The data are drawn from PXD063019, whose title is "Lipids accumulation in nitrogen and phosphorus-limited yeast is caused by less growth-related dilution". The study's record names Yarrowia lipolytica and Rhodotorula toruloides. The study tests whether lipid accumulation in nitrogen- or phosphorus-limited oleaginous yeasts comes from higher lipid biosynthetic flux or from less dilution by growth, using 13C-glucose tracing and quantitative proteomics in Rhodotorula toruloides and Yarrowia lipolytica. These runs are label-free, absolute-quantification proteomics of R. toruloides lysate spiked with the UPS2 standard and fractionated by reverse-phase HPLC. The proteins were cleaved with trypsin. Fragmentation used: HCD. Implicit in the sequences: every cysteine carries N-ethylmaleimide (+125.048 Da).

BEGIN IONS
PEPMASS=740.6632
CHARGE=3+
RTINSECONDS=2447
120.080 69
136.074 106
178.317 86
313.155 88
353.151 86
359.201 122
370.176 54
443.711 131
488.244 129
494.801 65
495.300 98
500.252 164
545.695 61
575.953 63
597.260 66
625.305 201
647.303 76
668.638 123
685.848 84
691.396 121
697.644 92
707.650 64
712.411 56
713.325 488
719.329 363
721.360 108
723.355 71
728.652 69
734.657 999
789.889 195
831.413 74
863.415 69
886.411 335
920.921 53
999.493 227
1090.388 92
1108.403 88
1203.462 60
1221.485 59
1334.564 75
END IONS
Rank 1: ESYDM[Oxidation]HASNGILFNHESPR - 99%
Modifications: oxidation on M5
Mass error: -1.1 ppm
Backbone bonds with an ion: 14 of 18
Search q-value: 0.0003
Order taken from the database: S8-G10, S17-R19
Labelled peaks: 734.66 [precursor-H2O+++]; 719.33 [precursor-CH4SO+++]; 886.41 [y7]; 999.49 [y8]; 625.31 [y5]; 789.89 [y14++]; 500.25 [y8++]; 443.71 [y7++]; 488.24 [y4]; 668.64 [y17+++]; 359.20 [y3]; 721.36 [y13++]; 136.07 [immonium Y]; 697.64 [y18+++]; 1090.39 [b10-H2O]; 1108.40 [b10]; 313.16 [y5++]; 685.85 [y12++]; 1334.56 [b12]; 831.41 [y15-CH4SO++]; 863.42 [y15++]; 120.08 [immonium F]; 545.70 [b10-H2O++]; 1203.46 [b11-H2O]; 1221.49 [b11]; 370.18 [y6++]; 920.92 [y16++]